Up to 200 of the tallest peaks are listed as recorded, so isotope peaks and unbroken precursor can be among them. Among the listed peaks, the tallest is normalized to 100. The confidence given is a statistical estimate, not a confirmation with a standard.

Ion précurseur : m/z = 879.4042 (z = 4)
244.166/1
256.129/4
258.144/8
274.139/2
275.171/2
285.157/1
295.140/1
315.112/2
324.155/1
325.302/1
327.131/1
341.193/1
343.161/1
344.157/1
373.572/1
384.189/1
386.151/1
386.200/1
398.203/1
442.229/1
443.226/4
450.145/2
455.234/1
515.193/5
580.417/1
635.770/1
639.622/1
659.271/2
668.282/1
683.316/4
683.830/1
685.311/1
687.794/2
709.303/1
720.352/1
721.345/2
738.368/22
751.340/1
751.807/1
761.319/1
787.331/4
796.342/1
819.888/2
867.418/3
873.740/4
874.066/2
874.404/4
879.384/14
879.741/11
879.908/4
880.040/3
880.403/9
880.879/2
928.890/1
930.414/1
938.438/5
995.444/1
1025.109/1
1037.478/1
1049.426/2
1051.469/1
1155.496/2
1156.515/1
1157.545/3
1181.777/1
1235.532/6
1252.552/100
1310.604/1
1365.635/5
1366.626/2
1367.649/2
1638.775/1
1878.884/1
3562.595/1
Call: SAVQGPPERDLC[+57.0215]GC[+57.0215]YSVSSVLPGC[+57.0215]AEPWNHGK
P(correct): 0.90
Other possibilities: none in contention
Calculated monoisotopic mass: 3513.5864 Da; Precursor error: +0.4 ppm; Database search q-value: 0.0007; From protein: Immunoglobulin heavy constant alpha 1 (IGHA1, P01876); Position in protein: 169-200; Protein's organism: Homo sapiens; Measured neutral mass: 3513.588 Da
Peaks accounted for: 256.129 -> internal SVS-H2O | 258.144 -> b3 | 274.139 -> internal SVS | 285.157 -> internal VQG | 315.112 -> internal PGC[+57.0215] | 324.155 -> internal PPE | 341.193 -> y3 | 386.151 -> internal PGC[+57.0215]A | 386.200 -> b4 | 443.226 -> b5 | 455.234 -> y4 | 515.193 -> internal PGC[+57.0215]AE | 683.316 -> y12^2+ | 721.345 -> y6-NH3 | 738.368 -> y6 | 819.888 -> y15^2+ | 867.418 -> y7 | 930.414 -> b17-NH3^2+ | 938.438 -> y8 | 1155.496 -> y10 | 1235.532 -> y11-NH3 | 1252.552 -> y11 | 1310.604 -> b12 | 1365.635 -> y12 | 1366.626 -> y12 isotope | 1367.649 -> b13 | 1638.775 -> y15

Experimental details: Source species: Homo sapiens. The sample: material: cerebrospinal fluid. Enzyme used for proteolysis: trypsin. MS/MS acquired on Q Exactive. Processing: isotope clusters collapsed and converted to charge 1; other peaks left as measured.